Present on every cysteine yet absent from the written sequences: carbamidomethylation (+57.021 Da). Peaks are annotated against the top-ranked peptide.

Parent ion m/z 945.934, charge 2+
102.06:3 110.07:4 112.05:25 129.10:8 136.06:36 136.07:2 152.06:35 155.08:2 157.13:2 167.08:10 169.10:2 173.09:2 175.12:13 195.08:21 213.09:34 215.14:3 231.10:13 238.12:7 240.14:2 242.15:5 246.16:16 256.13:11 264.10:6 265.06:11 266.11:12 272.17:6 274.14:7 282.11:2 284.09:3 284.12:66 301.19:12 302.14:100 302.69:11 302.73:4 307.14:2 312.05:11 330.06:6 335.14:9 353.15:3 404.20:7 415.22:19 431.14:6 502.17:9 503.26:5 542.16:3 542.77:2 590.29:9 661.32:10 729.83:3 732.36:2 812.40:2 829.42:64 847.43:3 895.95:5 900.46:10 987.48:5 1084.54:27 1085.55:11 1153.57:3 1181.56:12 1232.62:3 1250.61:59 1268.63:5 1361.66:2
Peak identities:
mz,ion
175.12,y1
246.16,y2
503.26,y5
590.29,y6
661.32,y7
732.36,y8
829.42,y9
900.46,y10
987.48,y11
1084.54,y12
542.77,y12^2+
231.10,b2
302.14,b3
415.22,b4
1153.57,y13-H3PO4
1250.61,y14-H3PO4
729.83,y15-H2O^2+
213.09,b2-H2O
284.12,b3-H2O
102.06,a1
274.14,a3
155.08,internal TA-H2O
169.10,internal AP
173.09,internal TA
238.12,internal PSA-H2O
240.14,internal APA
242.15,internal IQ
256.13,internal PSA
265.06,internal PS(+79.97)
Top hit: (+42.01)-STAIQPS(+79.97)PSAPAASGAEAR [almost certain, 99%]
Mods: acetylation on the N-terminus and phosphorylation on S7
Formula: C75H124N23O32P
From protein: BOD1/SHG1 domain-containing protein (NCU01466, Q7RXW5)
Location: 2-20
Species: Neurospora crassa
Neutral mass: 1889.853 Da
Stretches of unproven order: S1-T2, Q5-S7, G15-E17

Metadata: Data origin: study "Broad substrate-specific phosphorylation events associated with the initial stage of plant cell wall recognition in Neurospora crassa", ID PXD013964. The sample was sourced from Neurospora crassa. Conditions of this sample: strain: FGSC 2489; genotype: wild type; medium: Vogel's salts, pre-grown on 2% sucrose; treatment: glucomannodextrins; dose: 2 mM; time: 2 minute; extract: IMAC phosphopeptide enrichment. Protease for the digest: trypsin. The measurements were made on Q Exactive.